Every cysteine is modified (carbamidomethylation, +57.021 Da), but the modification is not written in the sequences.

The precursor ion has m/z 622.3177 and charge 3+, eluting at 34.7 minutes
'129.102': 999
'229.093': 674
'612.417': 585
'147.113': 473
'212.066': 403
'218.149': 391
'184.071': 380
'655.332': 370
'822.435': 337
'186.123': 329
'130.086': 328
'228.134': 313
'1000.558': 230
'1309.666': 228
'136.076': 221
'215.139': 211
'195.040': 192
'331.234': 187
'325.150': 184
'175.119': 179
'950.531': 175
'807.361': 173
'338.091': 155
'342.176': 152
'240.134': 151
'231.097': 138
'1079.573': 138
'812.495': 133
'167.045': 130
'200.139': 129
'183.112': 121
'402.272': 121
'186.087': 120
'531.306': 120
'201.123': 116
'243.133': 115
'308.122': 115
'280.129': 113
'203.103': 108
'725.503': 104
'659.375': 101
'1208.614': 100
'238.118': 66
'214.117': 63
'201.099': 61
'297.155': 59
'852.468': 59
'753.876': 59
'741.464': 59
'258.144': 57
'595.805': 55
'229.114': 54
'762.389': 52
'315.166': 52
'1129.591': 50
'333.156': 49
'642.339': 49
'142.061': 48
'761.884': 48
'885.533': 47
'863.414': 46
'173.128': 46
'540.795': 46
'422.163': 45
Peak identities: 129.102 y1-H2O+, 130.086 y1-NH3+, 136.076 immonium Y, 147.113 y1+, 186.123 internal NV-CO, 200.139 y2-H2O+, 201.099 a2+, 201.123 y2-NH3+, 203.103 internal TE-CO, 212.066 b2-NH3+, 214.117 internal NV, 218.149 y2+, 228.134 internal NL, 229.093 b2+, 231.097 internal TE, 240.134 internal EK-H2O, 258.144 internal EK, 297.155 internal NVT-H2O, 315.166 internal NVT, 325.150 b3-NH3+, 331.234 y3+, 342.176 b3+, 402.272 y4+, 531.306 y5+, 595.805 y10-H2O++, 642.339 y6-NH3+, 655.332 y11++, 659.375 y6+, 761.884 y13++, 762.389 y13++ iso1, 822.435 y7+, 950.531 y8+, 1079.573 y9+, 1208.614 y10+, 1309.666 y11+
Sequence: NNLNVTEEKYQEALAK isolated at M+1
Match confidence: 0.85
PTMs: none
Formula: C80H130N22O29
Calculated mass: 1862.9374 Da
Organism: Homo sapiens
Observed mass: 1863.931 Da (M+1 peak)
Residues the ladder does not order: N4-V5

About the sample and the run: The sample analysed here came from Homo sapiens. The sample: clinical group: rheumatoid arthritis; material: CD14+ monocytes; treatment: tocilizumab; time: 4 months; method: LC-MS/MS Q Exactive. Spectra were acquired by HCD fragmentation.